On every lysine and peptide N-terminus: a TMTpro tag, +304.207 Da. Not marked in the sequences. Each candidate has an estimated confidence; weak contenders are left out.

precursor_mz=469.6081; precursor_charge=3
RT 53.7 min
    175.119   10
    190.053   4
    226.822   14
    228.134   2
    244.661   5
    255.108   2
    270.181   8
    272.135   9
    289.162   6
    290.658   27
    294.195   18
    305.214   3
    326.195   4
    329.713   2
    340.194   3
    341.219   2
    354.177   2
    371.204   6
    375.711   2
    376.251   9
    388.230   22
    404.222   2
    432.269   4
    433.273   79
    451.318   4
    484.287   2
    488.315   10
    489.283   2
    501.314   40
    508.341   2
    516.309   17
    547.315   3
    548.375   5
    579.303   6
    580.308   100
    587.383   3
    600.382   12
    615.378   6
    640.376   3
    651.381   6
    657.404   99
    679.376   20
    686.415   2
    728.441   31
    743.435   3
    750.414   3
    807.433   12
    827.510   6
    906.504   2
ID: AGM(ox)VAGVIVNR
Posterior probability: 99%
Molecular formula: C54[13C]7H108N16[15N]2O17S
Theoretical neutral mass: 1405.8036 Da
Precursor mass error: -0.8 ppm
Intensity explained: 81%
Cleavages seen: 10 of 10
Neutral mass: 1405.802 Da
Order taken from the database: none
Interpreted peaks:
    175.119   10 (y1+)
    190.053   4 (?)
    226.822   14 (?)
    228.134   2 (internal-VAG)
    244.661   5 (?)
    255.108   2 (?)
    270.181   8 (internal-GVI)
    272.135   9 (y2-NH3+)
    289.162   6 (y2+)
    290.658   27 (?)
    294.195   18 (?)
    305.214   3 (tag ion)
    326.195   4 (?)
    329.713   2 (?)
    340.194   3 (?)
    341.219   2 (internal-AGVI)
    354.177   2 (?)
    371.204   6 (y3-NH3+)
    375.711   2 (?)
    376.251   9 (b1+)
    388.230   22 (y3+)
    404.222   2 (?)
    432.269   4 (?)
    433.273   79 (b2+)
    451.318   4 (?)
    484.287   2 (y4-NH3+)
    488.315   10 (?)
    489.283   2 (?)
    501.314   40 (y4+)
    508.341   2 (?)
    516.309   17 (b3-CH4SO+)
    547.315   3 (?)
    548.375   5 (?)
    579.303   6 (?)
    580.308   100 (b3+)
    587.383   3 (?)
    600.382   12 (y5+)
    615.378   6 (b4-CH4SO+)
    640.376   3 (y6-NH3+)
    651.381   6 (a4+)
    657.404   99 (y6+)
    679.376   20 (b4+)
    686.415   2 (b5-CH4SO+)
    728.441   31 (y7+)
    743.435   3 (b6-CH4SO+)
    750.414   3 (b5+)
    807.433   12 (b6+)
    827.510   6 (y8+)
    906.504   2 (b7+)

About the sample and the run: Protease: trypsin. The mass spectrometer used for acquisition was Orbitrap Fusion Lumos.